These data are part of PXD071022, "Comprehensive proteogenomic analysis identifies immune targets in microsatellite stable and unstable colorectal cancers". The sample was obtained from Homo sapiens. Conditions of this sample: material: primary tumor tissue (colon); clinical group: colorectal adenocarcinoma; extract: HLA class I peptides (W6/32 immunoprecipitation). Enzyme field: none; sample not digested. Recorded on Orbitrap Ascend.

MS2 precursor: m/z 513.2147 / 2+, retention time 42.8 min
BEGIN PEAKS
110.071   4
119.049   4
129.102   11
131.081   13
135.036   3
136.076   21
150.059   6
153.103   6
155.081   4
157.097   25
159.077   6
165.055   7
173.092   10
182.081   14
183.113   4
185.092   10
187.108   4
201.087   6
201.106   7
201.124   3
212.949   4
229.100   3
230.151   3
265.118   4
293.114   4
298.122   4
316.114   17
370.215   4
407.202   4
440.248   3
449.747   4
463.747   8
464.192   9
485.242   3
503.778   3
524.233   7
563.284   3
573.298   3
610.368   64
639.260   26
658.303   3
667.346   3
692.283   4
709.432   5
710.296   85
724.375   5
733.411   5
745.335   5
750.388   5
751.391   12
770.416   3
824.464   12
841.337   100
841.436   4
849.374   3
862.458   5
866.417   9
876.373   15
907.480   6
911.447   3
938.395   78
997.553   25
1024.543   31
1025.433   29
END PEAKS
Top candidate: SPMADRSMM
How sure: confident
PTMs: none | Monoisotopic mass: 1024.4140 Da | Share of listed intensity explained: 47% | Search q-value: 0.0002 | From protein: Protein SON (SON, P18583) | Location: 1076-1084 | Protein's organism: Homo sapiens | Measured neutral mass: 1024.415 Da | Residues whose order the peaks leave open: none
Interpreted peaks:
BEGIN PEAKS
110.071   4 = ?
119.049   4 = ?
129.102   11 = ?
131.081   13 = ?
135.036   3 = ?
136.076   21 = ?
150.059   6 = y1
153.103   6 = ?
155.081   4 = ?
157.097   25 = a2
159.077   6 = ?
165.055   7 = ?
173.092   10 = ?
182.081   14 = ?
183.113   4 = ?
185.092   10 = b2
187.108   4 = ?
201.087   6 = ?
201.106   7 = internal-PM-CO
201.124   3 = ?
212.949   4 = ?
229.100   3 = internal-PM
230.151   3 = ?
265.118   4 = ?
293.114   4 = ?
298.122   4 = b3-H2O
316.114   17 = ?
370.215   4 = ?
407.202   4 = ?
440.248   3 = ?
449.747   4 = ?
463.747   8 = ?
464.192   9 = ?
485.242   3 = ?
503.778   3 = ?
524.233   7 = y4
563.284   3 = ?
573.298   3 = ?
610.368   64 = ?
639.260   26 = y5
658.303   3 = b6
667.346   3 = ?
692.283   4 = y6-H2O
709.432   5 = ?
710.296   85 = y6
724.375   5 = ?
733.411   5 = ?
745.335   5 = b7
750.388   5 = ?
751.391   12 = ?
770.416   3 = ?
824.464   12 = ?
841.337   100 = y7
841.436   4 = ?
849.374   3 = ?
862.458   5 = ?
866.417   9 = ?
876.373   15 = b8
907.480   6 = ?
911.447   3 = ?
938.395   78 = y8
997.553   25 = ?
1024.543   31 = ?
1025.433   29 = ?
END PEAKS